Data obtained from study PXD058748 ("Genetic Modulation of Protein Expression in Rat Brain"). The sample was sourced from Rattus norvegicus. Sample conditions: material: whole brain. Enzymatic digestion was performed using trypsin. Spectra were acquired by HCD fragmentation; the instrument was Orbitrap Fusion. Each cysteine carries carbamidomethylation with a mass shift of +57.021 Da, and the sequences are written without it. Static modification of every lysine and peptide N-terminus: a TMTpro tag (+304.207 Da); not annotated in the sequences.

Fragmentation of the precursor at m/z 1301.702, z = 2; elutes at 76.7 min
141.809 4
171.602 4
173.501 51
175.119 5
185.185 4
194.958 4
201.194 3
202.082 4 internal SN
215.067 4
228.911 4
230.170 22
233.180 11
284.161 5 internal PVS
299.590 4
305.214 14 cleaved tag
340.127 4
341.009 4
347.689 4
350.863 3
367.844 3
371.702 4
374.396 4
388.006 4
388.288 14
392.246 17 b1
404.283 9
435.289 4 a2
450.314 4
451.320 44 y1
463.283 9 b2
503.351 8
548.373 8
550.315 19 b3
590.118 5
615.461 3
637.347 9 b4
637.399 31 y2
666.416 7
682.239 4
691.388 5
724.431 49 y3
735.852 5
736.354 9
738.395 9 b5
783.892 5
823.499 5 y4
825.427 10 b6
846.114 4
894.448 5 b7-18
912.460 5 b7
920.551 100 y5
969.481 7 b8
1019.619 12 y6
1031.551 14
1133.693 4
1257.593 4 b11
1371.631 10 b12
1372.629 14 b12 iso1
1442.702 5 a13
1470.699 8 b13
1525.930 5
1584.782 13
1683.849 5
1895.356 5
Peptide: SASSTSSGSNSNVLVPVSWK (high)
Bonds covered: 17 of 19; Observed mass: 2601.389 Da; Order not fixed by the main ion series: S9-S11